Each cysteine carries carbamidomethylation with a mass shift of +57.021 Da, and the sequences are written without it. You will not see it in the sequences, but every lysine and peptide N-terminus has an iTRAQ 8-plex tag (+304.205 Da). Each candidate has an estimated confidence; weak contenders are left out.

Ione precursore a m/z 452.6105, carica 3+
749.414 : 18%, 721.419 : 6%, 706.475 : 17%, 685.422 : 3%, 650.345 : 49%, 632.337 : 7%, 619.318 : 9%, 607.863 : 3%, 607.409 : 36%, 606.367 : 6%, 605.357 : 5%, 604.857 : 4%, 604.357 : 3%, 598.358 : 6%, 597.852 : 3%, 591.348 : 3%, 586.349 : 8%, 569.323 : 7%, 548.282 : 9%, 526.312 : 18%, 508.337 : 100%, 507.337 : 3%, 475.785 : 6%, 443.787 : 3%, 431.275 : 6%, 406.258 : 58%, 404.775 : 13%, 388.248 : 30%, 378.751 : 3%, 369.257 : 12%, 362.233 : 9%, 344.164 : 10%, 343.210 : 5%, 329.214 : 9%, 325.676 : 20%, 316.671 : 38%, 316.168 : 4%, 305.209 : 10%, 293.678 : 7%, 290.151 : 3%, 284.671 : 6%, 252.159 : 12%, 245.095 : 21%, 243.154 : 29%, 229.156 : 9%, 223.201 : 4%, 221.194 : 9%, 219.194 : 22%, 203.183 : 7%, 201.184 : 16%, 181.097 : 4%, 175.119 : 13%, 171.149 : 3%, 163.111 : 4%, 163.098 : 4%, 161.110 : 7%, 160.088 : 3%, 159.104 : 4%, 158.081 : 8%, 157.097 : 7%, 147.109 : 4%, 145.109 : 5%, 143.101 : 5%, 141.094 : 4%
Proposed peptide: TPM(ox)VVGK, probability 98%
PTMs: oxidation on M3
Formula: C46[13C]14H106N14[15N]2O16S
Monoisotopic mass: 1354.8104 Da
Precursor error: -0.5 ppm
Backbone bonds with an ion: 4 of 6
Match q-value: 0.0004
Taxon: Phaeodactylum tricornutum
Precursor neutral mass: 1354.810 Da
Order not fixed by the main ion series: P2-M3, G6-K7
Peak labels: y2+ at 508.337, b1+ at 406.258, b3+ at 650.345, y3+ at 607.409, b4+ at 749.414, y4+ at 706.475, internal-PM(ox)V at 344.164, tag ion at 305.209, b3-CH4SO+ at 586.349, b3-H2O+ at 632.337, a4+ at 721.419, y6++ at 475.785, precursor-CH4SO+++ at 431.275, y6-CH4SO++ at 443.787

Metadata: The sample originates from Phaeodactylum tricornutum. Sample conditions: material: cells. The digest was prepared with trypsin. Source instrument: LTQ Orbitrap Velos.